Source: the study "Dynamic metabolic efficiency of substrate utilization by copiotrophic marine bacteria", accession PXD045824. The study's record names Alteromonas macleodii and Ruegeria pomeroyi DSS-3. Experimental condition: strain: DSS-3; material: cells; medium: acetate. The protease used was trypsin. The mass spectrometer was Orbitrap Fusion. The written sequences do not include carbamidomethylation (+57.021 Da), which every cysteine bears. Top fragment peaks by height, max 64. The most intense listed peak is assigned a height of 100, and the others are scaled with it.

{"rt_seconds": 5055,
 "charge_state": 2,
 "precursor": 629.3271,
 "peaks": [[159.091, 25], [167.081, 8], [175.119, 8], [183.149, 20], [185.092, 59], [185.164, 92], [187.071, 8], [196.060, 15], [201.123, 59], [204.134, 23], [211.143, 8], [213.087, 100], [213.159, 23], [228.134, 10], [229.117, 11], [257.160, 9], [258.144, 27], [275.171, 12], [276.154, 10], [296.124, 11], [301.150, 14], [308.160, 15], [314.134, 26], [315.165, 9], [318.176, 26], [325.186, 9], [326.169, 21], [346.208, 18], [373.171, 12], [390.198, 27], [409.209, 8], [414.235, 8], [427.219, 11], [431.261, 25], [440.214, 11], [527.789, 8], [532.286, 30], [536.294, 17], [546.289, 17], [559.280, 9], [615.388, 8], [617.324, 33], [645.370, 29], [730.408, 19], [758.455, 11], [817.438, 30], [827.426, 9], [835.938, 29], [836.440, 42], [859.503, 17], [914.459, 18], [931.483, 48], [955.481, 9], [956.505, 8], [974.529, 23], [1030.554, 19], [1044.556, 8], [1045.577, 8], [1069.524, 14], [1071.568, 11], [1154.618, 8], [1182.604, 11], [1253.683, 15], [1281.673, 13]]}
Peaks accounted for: {"275.171": "y2", "346.208": "y3", "532.286": "y4", "645.370": "y5", "758.455": "y6", "859.503": "y7", "974.529": "y8", "536.294": "y9++", "187.071": "b2", "257.160": "y2-H2O", "258.144": "y2-NH3", "159.091": "immonium W"}
Top hit: ADPDTIIWAQK (0.99)
Chemical formula: C57H88N14O18
Monoisotopic mass: 1256.6401 Da
Share of listed intensity explained: 17%
Bond coverage: 8 of 10
From protein: Propionate--CoA ligase (prpE, Q5LPB4)
Species: Ruegeria pomeroyi
Probably co-isolated: DPINSLADLNGK, charge 2, m/z 628.83; its peaks: y2 204.134, b2 213.087, y3 318.176, b3 326.169, y4 431.261, b4 440.214, y5 546.289, y6 617.324, y7 730.408, y8 817.438, y9 931.483